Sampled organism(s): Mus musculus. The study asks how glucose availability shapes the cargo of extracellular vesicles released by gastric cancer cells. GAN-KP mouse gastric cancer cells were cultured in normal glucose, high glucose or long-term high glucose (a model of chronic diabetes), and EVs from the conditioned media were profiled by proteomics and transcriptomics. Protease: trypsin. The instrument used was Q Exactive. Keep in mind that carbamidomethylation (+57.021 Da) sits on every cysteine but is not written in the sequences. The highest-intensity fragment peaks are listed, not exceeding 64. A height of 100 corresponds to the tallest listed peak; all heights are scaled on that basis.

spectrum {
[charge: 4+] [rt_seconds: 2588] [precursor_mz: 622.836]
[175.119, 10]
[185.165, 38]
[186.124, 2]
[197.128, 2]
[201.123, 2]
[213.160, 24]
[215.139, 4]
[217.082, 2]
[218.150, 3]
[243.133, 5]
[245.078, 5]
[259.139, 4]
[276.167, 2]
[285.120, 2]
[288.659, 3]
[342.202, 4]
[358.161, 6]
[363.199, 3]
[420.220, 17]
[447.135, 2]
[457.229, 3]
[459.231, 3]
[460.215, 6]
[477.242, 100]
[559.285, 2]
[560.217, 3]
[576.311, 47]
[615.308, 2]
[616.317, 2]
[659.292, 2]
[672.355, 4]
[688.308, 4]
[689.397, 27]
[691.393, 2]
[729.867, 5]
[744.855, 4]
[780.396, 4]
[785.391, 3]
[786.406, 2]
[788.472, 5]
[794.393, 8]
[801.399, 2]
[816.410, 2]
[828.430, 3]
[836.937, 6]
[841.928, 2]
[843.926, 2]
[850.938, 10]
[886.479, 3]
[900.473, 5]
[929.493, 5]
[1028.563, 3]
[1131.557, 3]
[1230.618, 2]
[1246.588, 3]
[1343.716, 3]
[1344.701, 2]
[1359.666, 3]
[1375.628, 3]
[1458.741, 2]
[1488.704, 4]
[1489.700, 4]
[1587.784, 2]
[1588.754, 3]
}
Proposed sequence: VLEDSDLKKSDIDEIVLVGGSTR - very high, 99%
Mods: none; Elemental formula: C106H182N28O40; Protein's organism: Mus musculus; Observed mass: 2487.315 Da; Residues the ladder does not order: V1-L2, S5-D6, L7-K8, S10-D11
Ion assignments:
| m/z | ion |
|---|---|
| 175.119 | y1+ |
| 185.165 | a2+ |
| 213.160 | b2+ |
| 215.139 | int LE-CO |
| 217.082 | int ED-CO |
| 243.133 | int LE |
| 245.078 | int ED |
| 259.139 | y2-NH3+ |
| 276.167 | y2+ |
| 288.659 | y6++ |
| 342.202 | b3+ |
| 358.161 | int LED |
| 363.199 | y3+ |
| 420.220 | y4+ |
| 447.135 | int EDSD |
| 457.229 | b4+ |
| 459.231 | y5-H2O+ |
| 460.215 | y5-NH3+ |
| 477.242 | y5+ |
| 559.285 | y6-NH3+ |
| 576.311 | y6+ |
| 659.292 | b6+ |
| 672.355 | b12++ |
| 689.397 | y7+ |
| 729.867 | b13++ |
| 785.391 | b14-H2O++ |
| 788.472 | y8+ |
| 794.393 | b14++ |
| 841.928 | b15-H2O++ |
| 850.938 | b15++ |
| 900.473 | b8+ |
| 1028.563 | b9+ |
| 1230.618 | b11+ |
| 1343.716 | b12+ |
| 1458.741 | b13+ |
| 1587.784 | b14+ |